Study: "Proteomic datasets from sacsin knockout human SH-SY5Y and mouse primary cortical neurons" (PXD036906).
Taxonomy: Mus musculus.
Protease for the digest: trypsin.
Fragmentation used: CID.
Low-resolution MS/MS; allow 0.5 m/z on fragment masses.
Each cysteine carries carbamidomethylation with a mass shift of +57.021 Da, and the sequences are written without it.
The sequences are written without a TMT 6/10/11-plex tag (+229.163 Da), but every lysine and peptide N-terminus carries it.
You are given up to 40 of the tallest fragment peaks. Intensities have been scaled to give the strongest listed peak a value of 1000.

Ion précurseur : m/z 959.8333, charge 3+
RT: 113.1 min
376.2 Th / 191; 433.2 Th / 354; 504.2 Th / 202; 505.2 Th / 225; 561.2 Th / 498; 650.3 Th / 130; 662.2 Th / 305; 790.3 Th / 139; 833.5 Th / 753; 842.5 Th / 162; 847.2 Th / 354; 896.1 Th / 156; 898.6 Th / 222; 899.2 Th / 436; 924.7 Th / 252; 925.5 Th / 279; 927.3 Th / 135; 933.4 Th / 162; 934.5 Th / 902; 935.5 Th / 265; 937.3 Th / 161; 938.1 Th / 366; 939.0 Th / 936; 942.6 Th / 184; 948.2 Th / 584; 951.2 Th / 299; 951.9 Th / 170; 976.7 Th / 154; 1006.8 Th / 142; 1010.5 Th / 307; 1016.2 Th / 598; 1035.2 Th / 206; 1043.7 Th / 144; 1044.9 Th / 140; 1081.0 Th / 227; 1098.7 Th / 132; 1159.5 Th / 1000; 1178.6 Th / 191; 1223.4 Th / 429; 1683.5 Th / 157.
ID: LIEGCFEGYNATVLAYGQTGAGK
Chance of being right: 90%
Could also be: nothing close
Chemical formula: C123[13C]8H203N29[15N]2O39S
Precursor error: -0.1 ppm
Explained intensity: 54%
Protein: Kinesin-like protein KIF21B (Kif21b, Q9QXL1)
Location: 71-93
Protein's organism: Mus musculus
Labelled peaks:
- 376.2: y1
- 433.2: y2
- 504.2: y3
- 561.2: y4
- 662.2: y5
- 790.3: y6 or y14²⁺
- 833.5: b13-H2O²⁺
- 842.5: b13²⁺
- 899.2: b14²⁺
- 925.5: b15-H2O²⁺
- 934.5: b15²⁺
- 1006.8: b16-H2O²⁺
- 1010.5: y8
- 1016.2: b16²⁺
- 1159.5: b19²⁺
- 1178.6: b20-H2O²⁺
- 1223.4: b21²⁺